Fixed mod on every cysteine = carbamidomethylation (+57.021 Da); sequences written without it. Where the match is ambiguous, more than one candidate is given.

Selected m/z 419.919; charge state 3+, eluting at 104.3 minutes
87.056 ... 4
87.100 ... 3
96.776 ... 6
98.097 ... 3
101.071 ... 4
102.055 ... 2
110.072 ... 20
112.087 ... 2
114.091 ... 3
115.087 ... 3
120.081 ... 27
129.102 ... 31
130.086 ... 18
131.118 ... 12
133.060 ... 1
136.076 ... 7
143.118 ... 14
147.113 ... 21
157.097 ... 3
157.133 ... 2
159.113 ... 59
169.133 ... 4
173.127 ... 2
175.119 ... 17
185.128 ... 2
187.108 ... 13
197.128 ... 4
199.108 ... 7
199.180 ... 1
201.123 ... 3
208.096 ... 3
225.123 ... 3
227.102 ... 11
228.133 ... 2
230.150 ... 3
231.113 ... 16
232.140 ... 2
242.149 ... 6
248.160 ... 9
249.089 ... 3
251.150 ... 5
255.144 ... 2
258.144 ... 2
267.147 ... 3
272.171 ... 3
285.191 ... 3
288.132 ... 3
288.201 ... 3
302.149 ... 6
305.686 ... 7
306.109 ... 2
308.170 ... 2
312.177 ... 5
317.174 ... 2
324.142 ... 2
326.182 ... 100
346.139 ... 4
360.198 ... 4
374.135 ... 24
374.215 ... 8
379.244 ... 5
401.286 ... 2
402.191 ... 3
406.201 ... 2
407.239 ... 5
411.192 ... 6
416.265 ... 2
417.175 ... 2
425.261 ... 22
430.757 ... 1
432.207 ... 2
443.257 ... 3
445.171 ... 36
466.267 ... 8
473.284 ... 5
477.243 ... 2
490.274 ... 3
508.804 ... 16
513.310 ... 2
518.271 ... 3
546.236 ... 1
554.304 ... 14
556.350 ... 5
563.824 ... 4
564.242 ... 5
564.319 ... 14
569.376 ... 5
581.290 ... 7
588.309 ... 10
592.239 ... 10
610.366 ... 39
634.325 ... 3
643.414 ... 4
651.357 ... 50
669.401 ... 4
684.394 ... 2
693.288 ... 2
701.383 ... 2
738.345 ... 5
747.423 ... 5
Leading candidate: no peptide assigned

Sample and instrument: The peptides result from digestion with trypsin. Mass spectrometer: Q Exactive. Fragmentation method: HCD.